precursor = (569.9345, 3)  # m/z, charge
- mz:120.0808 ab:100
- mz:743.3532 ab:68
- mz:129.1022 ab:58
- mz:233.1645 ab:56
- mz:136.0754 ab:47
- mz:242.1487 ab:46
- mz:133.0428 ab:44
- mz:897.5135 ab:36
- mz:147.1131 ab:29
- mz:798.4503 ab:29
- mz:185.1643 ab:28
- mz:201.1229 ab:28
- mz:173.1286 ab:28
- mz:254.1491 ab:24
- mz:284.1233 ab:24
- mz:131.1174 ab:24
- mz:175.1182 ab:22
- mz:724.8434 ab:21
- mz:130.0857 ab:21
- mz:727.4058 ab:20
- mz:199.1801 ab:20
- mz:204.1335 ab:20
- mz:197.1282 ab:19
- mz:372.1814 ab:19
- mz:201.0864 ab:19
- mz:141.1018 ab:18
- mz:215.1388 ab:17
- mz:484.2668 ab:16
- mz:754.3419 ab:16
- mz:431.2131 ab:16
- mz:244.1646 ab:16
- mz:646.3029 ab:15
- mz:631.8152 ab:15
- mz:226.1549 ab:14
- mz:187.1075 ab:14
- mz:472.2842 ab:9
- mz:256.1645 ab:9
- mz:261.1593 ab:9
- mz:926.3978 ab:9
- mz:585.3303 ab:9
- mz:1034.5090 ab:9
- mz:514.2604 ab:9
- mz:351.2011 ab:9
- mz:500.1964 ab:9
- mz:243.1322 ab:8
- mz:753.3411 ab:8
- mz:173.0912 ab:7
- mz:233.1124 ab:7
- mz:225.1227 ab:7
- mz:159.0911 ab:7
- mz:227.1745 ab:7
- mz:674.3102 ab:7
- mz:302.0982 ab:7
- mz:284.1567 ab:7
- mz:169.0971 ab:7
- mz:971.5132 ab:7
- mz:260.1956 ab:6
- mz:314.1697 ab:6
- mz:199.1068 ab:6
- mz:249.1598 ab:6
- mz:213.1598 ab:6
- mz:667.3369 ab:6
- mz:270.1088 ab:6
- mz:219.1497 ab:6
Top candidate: AEIQSYLC[Carbamidomethyl]PSDEAPK 90%
PTMs: carbamidomethylation on C8 | Formula: C73H114N18O27S | Calculated mass: 1706.7822 Da | Error: -0.3 ppm | Share of listed intensity explained: 31% | Backbone bonds with an ion: 6 of 14 | Protein match: Rho GDP-dissociation inhibitor 3 (TRIADDRAFT_20518, B3RMN4) | Location: 147-161 | Measured neutral mass: 1706.782 Da
Peak annotations: {"129.1022": "y(1)-H2O", "130.0857": "y(1)-NH3", "133.0428": "imm C(cam)", "136.0754": "imm Y", "147.1131": "y(1)", "173.0912": "a(2)", "201.0864": "b(2)", "226.1549": "y(2)-H2O", "244.1646": "y(2)", "314.1697": "b(3)", "372.1814": "y(7)++", "500.1964": "PSDEA internal", "646.3029": "y(6)", "674.3102": "b(6)-H2O", "743.3532": "y(7)"}

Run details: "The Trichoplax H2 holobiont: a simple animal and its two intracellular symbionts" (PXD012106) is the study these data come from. Source species: Trichoplax sp. H2. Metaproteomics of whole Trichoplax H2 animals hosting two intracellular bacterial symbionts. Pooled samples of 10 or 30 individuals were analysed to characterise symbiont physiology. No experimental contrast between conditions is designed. Recorded for this sample: material: whole animals. Cleavage enzyme: trypsin. Fragment spectra were generated by HCD and measured on Q Exactive.